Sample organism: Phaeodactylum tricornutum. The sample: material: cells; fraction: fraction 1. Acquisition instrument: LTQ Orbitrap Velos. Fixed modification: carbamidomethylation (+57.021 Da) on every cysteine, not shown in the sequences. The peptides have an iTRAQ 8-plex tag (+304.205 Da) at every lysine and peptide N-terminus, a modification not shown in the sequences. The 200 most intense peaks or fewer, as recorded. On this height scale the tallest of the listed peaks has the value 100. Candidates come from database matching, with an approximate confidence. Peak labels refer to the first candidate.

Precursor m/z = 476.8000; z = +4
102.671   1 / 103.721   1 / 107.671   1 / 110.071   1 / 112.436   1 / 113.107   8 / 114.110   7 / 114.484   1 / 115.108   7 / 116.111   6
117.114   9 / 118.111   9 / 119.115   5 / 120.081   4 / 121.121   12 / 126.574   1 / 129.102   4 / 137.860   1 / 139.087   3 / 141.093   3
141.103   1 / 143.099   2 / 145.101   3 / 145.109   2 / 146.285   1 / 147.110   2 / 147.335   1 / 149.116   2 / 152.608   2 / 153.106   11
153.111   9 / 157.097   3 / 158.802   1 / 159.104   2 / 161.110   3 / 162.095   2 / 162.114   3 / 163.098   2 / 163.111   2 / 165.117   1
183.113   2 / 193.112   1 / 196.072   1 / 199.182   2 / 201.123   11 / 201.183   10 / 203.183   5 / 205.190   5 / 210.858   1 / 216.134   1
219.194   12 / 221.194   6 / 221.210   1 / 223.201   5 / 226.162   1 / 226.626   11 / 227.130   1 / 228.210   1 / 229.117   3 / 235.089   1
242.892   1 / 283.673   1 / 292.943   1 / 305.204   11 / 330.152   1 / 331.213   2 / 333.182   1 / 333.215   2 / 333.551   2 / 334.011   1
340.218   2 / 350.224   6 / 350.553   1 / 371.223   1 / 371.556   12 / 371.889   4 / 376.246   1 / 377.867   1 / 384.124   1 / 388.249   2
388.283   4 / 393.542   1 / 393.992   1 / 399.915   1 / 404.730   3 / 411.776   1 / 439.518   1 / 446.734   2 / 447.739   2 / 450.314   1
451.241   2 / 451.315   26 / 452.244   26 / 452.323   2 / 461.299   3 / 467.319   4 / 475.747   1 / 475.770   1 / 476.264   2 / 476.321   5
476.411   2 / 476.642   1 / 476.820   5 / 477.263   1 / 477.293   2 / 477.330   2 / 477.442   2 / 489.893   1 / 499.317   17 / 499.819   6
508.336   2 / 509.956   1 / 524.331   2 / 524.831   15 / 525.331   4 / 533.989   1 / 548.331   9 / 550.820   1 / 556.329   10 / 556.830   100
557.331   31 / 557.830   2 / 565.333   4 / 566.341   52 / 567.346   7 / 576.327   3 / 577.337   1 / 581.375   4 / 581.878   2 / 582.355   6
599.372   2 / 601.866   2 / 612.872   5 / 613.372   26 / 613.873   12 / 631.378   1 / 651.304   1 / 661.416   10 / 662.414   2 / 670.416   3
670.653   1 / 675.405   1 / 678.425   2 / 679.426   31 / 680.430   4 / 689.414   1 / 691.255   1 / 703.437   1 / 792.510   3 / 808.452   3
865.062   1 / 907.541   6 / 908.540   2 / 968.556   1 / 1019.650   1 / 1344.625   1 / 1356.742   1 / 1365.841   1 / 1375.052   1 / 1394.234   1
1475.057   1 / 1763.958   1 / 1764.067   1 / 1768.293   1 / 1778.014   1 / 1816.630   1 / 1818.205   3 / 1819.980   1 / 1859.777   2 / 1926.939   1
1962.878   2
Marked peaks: y1 +K 451.315, y1(2+) 226.162, y2 +D 566.341, y2(2+) 283.673, y3 +L 679.426, y3(2+) 340.218, y4 +I 792.510, y5 +D 907.541, y6(2+) +K 670.416, b1 +M(ox) 452.244, b2 +I 565.333, b3(2+) +K 499.317, b4(2+) +D 556.830, b5(2+) +I 613.372, y2-H2O 548.331, y3-H2O 661.416, y3-H2O(2+) 331.213, y4-NH3(2+) 388.249, int(DI-CO) 201.123, int(DI) 229.117, reporter 113.107, reporter 114.110, reporter 115.108, reporter 116.111, reporter 117.114, reporter 118.111, reporter 119.115, reporter 121.121, y1 13C 452.323, b3(2+) 13C 499.819, b4(2+) 13C 557.331, b4(2+) 13C2 557.830, y2 13C 567.346, b5(2+) 13C 613.873, y3-H2O 13C 662.414, y3 13C 680.430, y5 13C 908.540
Top candidate: M(ox)IKDILDK
How sure: high, 99%
Modifications: oxidation on M1 | Elemental formula: C64[13C]21H150N19[15N]3O23S | Calculated mass: 1903.1580 Da | Precursor mass error: +6.7 ppm | Intensity explained: 58% | Bonds covered: 7 of 7 | Observed mass: 1903.171 Da | Order taken from the database: none